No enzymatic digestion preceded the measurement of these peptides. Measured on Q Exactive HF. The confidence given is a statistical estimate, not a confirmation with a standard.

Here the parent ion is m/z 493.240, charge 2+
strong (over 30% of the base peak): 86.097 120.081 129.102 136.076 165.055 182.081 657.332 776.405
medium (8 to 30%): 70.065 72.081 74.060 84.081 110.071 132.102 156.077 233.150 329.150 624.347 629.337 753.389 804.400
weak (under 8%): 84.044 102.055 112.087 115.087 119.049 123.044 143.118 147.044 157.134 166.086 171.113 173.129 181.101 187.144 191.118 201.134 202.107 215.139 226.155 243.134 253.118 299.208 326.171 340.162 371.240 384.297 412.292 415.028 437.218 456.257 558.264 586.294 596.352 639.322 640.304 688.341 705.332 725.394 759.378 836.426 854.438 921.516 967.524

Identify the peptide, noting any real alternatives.
VARDGSAFY (99%)

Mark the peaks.
y(1) at 182.081, y(2) at 329.150, b(2) at 171.113, b(6) at 586.294, b(7) at 657.332, b(8) at 804.400, b(7)-H2O at 639.322, b(7)-NH3 at 640.304, a(2) at 143.118, a(7) at 629.337, a(8) at 776.405, imm. V at 72.081, imm. R-NH3 at 112.087, imm. F at 120.081, imm. Y at 136.076
Probable co-eluting peptide: IARDPAETL (2+), giving y(1) at 132.102, y(2) at 233.150, b(4) at 456.257, b(6) at 624.347, b(7) at 753.389, b(8) at 854.438